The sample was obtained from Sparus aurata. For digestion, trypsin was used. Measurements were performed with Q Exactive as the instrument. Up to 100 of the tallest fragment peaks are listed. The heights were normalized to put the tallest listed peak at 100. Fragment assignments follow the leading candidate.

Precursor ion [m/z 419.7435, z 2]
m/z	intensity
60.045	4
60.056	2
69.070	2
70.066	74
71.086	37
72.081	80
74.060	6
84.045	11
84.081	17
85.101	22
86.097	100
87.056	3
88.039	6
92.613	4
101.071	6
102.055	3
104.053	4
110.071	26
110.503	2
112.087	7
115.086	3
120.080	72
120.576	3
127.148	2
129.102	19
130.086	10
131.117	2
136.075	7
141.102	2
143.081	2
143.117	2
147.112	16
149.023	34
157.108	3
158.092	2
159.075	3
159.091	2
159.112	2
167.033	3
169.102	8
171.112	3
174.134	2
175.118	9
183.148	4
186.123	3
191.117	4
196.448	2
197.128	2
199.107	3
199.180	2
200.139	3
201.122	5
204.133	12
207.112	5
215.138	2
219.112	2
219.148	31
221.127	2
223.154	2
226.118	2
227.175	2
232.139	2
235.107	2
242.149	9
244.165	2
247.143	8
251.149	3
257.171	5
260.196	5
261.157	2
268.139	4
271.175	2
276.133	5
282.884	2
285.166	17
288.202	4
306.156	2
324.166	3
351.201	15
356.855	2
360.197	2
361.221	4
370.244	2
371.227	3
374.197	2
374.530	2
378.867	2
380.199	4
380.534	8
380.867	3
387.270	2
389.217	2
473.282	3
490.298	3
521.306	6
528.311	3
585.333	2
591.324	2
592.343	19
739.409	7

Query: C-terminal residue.
K (lysine).

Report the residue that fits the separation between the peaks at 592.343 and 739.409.
The difference is 147.066, which corresponds to phenylalanine (F), residue mass 147.068.

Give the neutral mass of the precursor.
Taking the proton mass 1.00728 off the m/z and then multiplying by 2 gives 837.472 Da.

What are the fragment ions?
| m/z | ion |
|---|---|
| 72.081 | V immonium |
| 84.081 | K-NH3 immonium |
| 86.097 | L/I immonium |
| 120.080 | F immonium |
| 129.102 | y1-H2O |
| 130.086 | y1-NH3 |
| 143.117 | int. GL-CO |
| 147.112 | y1 |
| 171.112 | int. GL |
| 186.123 | y2-H2O |
| 191.117 | int. FA-CO |
| 204.133 | y2 |
| 219.112 | int. FA |
| 219.148 | a2 |
| 242.149 | int. AGL |
| 247.143 | b2 |
| 261.157 | y5++ |
| 276.133 | int. FAG |
| 351.201 | y3 |
| 389.217 | int. FAGL |
| 521.306 | y5 |
| 592.343 | y6 |
| 739.409 | y7 |

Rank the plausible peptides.
VFAGLFGK
Probability: 0.99

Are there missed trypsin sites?
No, none.